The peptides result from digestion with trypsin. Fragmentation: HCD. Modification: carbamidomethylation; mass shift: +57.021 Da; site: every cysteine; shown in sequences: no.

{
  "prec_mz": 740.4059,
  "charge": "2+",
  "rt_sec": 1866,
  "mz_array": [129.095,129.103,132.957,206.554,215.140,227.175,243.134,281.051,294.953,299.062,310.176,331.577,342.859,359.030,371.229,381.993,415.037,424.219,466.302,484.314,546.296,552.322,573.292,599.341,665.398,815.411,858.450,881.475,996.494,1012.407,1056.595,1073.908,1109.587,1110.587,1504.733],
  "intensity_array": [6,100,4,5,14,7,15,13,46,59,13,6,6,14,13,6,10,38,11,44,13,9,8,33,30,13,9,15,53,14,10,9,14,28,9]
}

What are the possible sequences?
LEKLDTDLKNYK [secure, 99%]

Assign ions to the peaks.
  129.103 y1-H2O
  215.140 a2
  243.134 b2
  310.176 y2
  371.229 b3
  424.219 y3
  466.302 b4-H2O
  484.314 b4
  546.296 y9-H2O^2
  599.341 b5
  665.398 y5
  815.411 b7
  881.475 y7
  996.494 y8
  1056.595 b9
  1109.587 y9